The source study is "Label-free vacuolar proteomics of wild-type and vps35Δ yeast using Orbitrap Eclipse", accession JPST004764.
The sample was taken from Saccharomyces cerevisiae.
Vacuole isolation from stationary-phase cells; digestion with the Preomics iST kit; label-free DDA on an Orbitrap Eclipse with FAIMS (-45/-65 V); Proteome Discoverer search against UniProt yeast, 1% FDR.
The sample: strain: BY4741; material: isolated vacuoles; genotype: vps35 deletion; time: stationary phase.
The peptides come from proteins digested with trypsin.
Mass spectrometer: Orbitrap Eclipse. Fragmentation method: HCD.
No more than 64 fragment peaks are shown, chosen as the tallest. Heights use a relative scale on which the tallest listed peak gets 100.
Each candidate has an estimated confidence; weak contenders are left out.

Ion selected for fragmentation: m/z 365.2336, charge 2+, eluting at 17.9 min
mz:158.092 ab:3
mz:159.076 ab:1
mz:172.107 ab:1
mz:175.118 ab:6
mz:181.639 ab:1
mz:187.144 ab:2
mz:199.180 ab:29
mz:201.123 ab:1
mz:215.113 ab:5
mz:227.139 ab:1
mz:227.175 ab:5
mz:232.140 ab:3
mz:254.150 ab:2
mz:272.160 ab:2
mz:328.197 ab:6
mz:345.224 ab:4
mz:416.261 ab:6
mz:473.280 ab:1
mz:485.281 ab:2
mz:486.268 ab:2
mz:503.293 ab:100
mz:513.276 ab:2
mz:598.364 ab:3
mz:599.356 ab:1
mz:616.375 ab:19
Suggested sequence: IISAIGR
Confidence: 99%
Modified residues: none; Formula: C32H60N10O9; Calculated mass: 728.4545 Da; Precursor error: -2.5 ppm; Explained intensity: 96%; Bonds covered: 6 of 6; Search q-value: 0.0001; Taxon: Saccharomyces cerevisiae
Fragment assignments: 503.29 (y5+) | 199.18 (a2+) | 616.38 (y6+) | 416.26 (y4+) | 328.20 (y3-NH3+) | 175.12 (y1+) | 215.11 (y2-NH3+) | 227.18 (b2+) | 345.22 (y3+) | 598.36 (y6-H2O+) | 232.14 (y2+) | 158.09 (y1-NH3+) | 272.16 (int ISA) | 485.28 (y5-H2O+) | 486.27 (y5-NH3+) | 254.15 (int ISA-H2O) | 599.36 (y6-NH3+) | 159.08 (int SA) | 201.12 (int IS)